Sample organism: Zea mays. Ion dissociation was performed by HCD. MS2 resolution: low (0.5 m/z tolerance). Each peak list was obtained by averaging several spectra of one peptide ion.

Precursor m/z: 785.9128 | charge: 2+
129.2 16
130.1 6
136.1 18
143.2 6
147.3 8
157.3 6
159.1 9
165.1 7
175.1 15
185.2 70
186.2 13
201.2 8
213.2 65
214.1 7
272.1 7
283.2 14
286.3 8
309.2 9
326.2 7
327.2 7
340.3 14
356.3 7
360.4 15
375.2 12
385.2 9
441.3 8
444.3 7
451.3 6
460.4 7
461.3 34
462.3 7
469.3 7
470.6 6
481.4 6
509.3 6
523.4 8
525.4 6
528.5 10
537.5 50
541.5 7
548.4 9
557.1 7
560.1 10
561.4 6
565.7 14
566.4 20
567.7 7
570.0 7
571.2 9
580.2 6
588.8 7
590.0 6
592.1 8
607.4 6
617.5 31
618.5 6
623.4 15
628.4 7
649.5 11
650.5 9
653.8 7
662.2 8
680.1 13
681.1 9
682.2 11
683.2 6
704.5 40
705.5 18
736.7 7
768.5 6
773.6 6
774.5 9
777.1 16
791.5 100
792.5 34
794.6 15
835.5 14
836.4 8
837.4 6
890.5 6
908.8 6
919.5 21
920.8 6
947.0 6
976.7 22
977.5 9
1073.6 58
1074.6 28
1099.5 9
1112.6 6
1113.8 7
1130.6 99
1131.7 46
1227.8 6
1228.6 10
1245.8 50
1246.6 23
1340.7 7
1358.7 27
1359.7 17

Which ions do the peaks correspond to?
- y1, 175.1
- y3, 360.4
- y4, 461.3
- y6, 617.5
- y7, 704.5
- y8, 791.5
- y9, 919.5
- y9^2, 460.4
- y10, 976.7
- y11, 1073.6
- y11^2, 537.5
- y12, 1130.6
- y13, 1245.8
- y13^2, 623.4
- y14, 1358.7
- y14^2, 680.1
- b2, 213.2
- b3, 326.2
- b4, 441.3
- y2-NH3, 286.3
- y4-NH3, 444.3
- y8-H2O, 773.6
- y8-NH3, 774.5
- y11-H2O^2, 528.5
- y12-H2O, 1112.6
- y13-H2O, 1227.8
- y13-NH3, 1228.6
- y14-H2O, 1340.7
- b5-NH3, 481.4
- a2, 185.2
- p-H2O^2, 777.1
- y4+i, 462.3
- y6+i, 618.5
- y7+i, 705.5
- y8+i, 792.5
- y10+i, 977.5
- y11+i, 1074.6
- y12+i, 1131.7
- y13+i, 1246.6
- y14+i, 1359.7

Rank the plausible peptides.
VILDGPGQSSGVTGQR 0.99